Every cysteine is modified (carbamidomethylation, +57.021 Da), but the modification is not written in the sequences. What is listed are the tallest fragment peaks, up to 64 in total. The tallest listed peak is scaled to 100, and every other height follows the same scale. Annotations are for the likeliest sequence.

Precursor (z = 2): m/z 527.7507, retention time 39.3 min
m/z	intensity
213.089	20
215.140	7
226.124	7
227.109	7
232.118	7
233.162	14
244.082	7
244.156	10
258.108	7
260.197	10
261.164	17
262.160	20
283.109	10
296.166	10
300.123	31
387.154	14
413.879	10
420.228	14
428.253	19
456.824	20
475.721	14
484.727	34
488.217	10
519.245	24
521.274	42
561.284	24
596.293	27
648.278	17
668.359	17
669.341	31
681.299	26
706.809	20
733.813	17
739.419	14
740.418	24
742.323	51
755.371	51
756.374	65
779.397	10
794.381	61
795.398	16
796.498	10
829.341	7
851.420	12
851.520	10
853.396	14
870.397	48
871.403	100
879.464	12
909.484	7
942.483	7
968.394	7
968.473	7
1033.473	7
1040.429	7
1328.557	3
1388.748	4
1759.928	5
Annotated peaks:
260.20  y2+
420.23  y3+
521.27  y4+
755.37  y6+
870.40  y7+
300.12  b3+
387.15  b4+
475.72  y8-NH3++
Candidate: SPDSFTCLK (probable)
PTMs: only the fixed ones; Elemental formula: C45H71N11O16S; Monoisotopic mass: 1053.4801 Da; Error: +6.4 ppm; Share of listed intensity explained: 20%; Bonds covered: 6 of 8; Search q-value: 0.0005; Order not fixed by the main ion series: S1-P2, L8-K9

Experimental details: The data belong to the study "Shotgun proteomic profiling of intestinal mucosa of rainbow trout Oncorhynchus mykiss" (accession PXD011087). Sample species: Oncorhynchus mykiss. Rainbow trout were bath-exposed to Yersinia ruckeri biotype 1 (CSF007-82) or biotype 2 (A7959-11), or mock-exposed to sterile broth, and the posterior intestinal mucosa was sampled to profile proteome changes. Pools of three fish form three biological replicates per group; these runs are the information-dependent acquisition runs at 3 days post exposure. Posterior intestinal mucosa scraped, pooled from 3 fish, lysed in urea/thiourea/CHAPS buffer, FASP digestion with trypsin/Lys-C, iRT peptides spiked; microflow C18 LC on TripleTOF 5600+, information-dependent acquisition (Top-40) for library, SWATH for quantification. The sample: material: posterior intestinal mucosa; treatment: mock exposure (sterile tryptic soya broth); time: 3 days post exposure; extract: FASP tryptic digest. The proteins had been digested by trypsin. Spectrometer: TripleTOF 5600.